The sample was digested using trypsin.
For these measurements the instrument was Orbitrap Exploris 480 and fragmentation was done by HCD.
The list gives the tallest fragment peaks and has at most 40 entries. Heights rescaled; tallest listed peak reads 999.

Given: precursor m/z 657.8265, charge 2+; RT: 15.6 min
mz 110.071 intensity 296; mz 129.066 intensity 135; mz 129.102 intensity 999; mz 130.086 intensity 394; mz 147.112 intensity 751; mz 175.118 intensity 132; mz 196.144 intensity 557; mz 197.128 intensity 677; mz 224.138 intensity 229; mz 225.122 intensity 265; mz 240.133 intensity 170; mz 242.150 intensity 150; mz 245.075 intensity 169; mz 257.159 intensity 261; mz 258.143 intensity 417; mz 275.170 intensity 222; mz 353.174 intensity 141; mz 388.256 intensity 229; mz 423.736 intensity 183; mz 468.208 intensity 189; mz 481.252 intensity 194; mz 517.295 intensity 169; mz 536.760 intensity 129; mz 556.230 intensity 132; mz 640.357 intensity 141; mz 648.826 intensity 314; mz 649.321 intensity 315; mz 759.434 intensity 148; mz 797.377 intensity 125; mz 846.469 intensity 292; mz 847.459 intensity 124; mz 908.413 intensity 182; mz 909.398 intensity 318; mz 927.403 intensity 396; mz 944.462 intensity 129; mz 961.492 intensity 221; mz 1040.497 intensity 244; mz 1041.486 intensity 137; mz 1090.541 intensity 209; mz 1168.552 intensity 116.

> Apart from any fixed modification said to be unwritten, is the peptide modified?
Yes. What should be reported: cyclisation to pyroglutamate on the N-terminus.

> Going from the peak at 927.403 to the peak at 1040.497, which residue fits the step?
The observed gap, 113.094, agrees with the residue mass of leucine or isoleucine (L/I), 113.084.

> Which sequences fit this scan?
1) [Gln->pyro-Glu]-QIEDSNKELQK, probability 99%

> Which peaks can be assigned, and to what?
ion	m/z
y1-H2O+	129.102
y1-NH3+	130.086
y1+	147.112
a2+	197.128
b2+	225.122
int(LQ)	242.150
int(ED)	245.075
y2-H2O+	257.159
y2-NH3+	258.143
y2+	275.170
y3+	388.256
y7++	423.736
y8++	481.252
y4+	517.295
y9-H2O++	536.760
b5+	556.230
p-H2O++	648.826
p-NH3++	649.321
y6+	759.434
y7+	846.469
b8-H2O+	909.398
b8+	927.403
y8-NH3+	944.462
y8+	961.492
b9+	1040.497
y9+	1090.541
b10+	1168.552

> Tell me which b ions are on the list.
b2, b5, b8, b9 and b10.